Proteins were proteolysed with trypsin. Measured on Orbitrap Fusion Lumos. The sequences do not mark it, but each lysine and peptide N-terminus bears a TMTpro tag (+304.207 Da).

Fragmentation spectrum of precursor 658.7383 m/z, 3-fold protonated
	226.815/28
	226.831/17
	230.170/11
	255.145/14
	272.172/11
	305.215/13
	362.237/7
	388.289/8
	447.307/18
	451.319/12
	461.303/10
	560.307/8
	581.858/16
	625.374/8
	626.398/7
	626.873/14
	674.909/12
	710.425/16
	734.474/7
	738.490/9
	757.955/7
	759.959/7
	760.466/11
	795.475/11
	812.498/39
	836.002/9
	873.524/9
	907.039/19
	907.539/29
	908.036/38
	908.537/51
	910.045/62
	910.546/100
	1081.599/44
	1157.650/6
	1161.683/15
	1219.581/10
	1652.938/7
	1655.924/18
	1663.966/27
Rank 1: GVKPGDSVAVALPR
Confidence in the match: near certain, 99%
Close rivals: none found
Mods: only the fixed ones; Calculated monoisotopic mass: 1973.1919 Da; Error: +0.6 ppm; Matched intensity: 32%; Precursor neutral mass: 1973.193 Da
Marked peaks: 255.145: y2-17, 272.172: y2, 305.215: whole tag, 362.237: b1, 447.307: b3^2+, 461.303: b2, 581.858: b6^2+, 625.374: b7^2+, 626.398: y6, 674.909: b8^2+, 710.425: b9^2+, 759.959: b10^2+, 760.466: b10^2+ M+1, 795.475: b11^2+, 812.498: y8, 1081.599: y11